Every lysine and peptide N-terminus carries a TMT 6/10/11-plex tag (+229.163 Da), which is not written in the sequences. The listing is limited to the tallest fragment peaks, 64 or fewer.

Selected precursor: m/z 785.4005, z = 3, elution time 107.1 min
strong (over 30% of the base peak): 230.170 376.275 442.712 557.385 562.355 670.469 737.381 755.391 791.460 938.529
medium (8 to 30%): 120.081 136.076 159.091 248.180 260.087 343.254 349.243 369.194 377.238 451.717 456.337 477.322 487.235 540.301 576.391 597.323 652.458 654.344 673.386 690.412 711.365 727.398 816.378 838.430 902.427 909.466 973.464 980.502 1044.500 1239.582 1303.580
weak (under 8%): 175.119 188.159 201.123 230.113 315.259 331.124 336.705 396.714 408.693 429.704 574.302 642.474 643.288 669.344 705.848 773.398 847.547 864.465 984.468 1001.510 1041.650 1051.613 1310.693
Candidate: FYGGTM[+15.9949]AASGDIFTQWK
Probability correct: 0.99
PTMs: oxidation on M6; Calculated mass: 2353.1818 Da; Precursor error: -0.9 ppm; Bond coverage: 14 of 16; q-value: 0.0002; From protein: Regucalcin (Smp-30, D9HS27); Location: 121-137
Assignments: 376.275 (y1+), 562.355 (y2+), 690.412 (y3+), 791.460 (y4+), 938.529 (y5+), 1051.613 (y6+), 1310.693 (y9+), 377.238 (b1+), 540.301 (b2+), 597.323 (b3+), 654.344 (b4+), 755.391 (b5+), 902.427 (b6+), 973.464 (b7+), 1044.500 (b8+), 1303.580 (b11+), 673.386 (y3-NH3+), 737.381 (b5-H2O+), 838.430 (b6-CH4SO+), 909.466 (b7-CH4SO+), 980.502 (b8-CH4SO+), 1239.582 (b11-CH4SO+), 349.243 (a1+), 727.398 (a5+), 230.113 (internal TQ), 260.087 (internal SGD), 331.124 (internal ASGD), 120.081 (Imm-F), 136.076 (Imm-Y), 159.091 (Imm-W), 230.170 (intact tag)

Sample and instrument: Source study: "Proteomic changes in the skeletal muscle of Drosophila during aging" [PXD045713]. Sample source (organism): Drosophila melanogaster. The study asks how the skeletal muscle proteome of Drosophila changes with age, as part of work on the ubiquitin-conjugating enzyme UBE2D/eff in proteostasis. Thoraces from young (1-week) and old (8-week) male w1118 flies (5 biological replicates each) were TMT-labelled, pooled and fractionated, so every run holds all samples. Recorded for this sample: run type: fraction series; strain: w1118; material: thorax (skeletal muscle), male; mixed conditions: age 1 week and 8 weeks; fraction: 8. The proteins were cleaved with trypsin. Run on Orbitrap Fusion, fragmented with HCD.